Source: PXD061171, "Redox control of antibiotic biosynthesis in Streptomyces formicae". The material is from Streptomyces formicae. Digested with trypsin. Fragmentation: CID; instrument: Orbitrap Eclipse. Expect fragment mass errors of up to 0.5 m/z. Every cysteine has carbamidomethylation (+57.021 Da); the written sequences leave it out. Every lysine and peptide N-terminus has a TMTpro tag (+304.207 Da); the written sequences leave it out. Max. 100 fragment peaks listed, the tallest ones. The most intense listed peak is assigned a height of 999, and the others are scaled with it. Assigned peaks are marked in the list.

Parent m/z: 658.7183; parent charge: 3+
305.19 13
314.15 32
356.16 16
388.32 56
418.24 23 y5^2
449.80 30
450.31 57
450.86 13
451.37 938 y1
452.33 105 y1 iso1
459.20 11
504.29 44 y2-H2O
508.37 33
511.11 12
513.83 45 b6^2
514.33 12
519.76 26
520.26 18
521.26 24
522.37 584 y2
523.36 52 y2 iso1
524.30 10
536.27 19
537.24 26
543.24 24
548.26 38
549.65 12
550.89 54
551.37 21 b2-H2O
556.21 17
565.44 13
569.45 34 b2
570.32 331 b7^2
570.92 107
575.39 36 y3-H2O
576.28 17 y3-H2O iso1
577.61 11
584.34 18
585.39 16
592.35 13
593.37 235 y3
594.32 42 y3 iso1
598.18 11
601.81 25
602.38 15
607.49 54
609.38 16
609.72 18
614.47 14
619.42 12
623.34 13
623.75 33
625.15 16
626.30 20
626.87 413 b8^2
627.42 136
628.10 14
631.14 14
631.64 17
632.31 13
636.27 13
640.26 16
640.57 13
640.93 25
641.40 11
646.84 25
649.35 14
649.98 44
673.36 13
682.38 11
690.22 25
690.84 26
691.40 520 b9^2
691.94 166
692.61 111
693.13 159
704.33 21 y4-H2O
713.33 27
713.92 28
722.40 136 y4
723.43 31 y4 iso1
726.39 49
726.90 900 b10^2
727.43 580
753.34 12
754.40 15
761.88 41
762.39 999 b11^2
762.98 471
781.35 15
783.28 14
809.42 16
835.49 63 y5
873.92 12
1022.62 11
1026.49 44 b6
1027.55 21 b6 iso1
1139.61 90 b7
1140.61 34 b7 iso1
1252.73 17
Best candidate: TYTLDQILEAAK
Match confidence: 0.98
Other contenders: none in contention
Mods: only the fixed ones
Formula: C77[13C]14H150N16[15N]4O27
Calculated mass: 1973.1330 Da
Intensity explained: 65%
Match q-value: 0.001
Source protein: Putative oxidoreductase (KY5_7262, A0A291QKD0)